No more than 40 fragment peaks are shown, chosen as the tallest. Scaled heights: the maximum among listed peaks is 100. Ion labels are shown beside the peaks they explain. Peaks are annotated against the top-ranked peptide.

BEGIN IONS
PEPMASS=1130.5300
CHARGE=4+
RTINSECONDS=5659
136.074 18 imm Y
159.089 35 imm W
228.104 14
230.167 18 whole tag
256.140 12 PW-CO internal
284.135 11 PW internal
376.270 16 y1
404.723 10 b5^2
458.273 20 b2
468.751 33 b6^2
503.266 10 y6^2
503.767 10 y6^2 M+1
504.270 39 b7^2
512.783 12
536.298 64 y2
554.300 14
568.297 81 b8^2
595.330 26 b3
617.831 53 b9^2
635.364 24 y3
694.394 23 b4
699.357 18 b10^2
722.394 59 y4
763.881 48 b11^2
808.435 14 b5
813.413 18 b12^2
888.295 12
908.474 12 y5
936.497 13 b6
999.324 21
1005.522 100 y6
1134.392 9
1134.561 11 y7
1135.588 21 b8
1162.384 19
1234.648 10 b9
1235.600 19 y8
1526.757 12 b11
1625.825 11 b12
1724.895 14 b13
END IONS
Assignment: [TMT6plex]-LDHVNQAQVYEVVPC[Carbamidomethyl]HSDC[Carbamidomethyl]NQYIWVTEPWSVC[Carbamidomethyl]K[TMT6plex] (confidence 99%)
Precursor error: -15.3 ppm
Share of listed intensity explained: 90%
Backbone bonds with an ion: 20 of 32
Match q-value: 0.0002
Protein: Thrombospondin type-1 domain-containing protein 7A (Thsd7a, Q69ZU6)
Location: 1065-1097
Observed mass: 4518.091 Da

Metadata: Organism of origin: Mus musculus. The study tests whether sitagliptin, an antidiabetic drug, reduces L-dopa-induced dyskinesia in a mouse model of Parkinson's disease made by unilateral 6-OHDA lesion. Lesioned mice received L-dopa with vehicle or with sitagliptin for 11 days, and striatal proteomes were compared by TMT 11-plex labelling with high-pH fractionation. Conditions of this sample: run type: fraction series; material: striatum; mixed conditions: vehicle + L-dopa and sitagliptin + L-dopa; fraction: fraction 05. The digest was prepared with trypsin. For these measurements the instrument was Orbitrap Exploris 240 and fragmentation was done by HCD.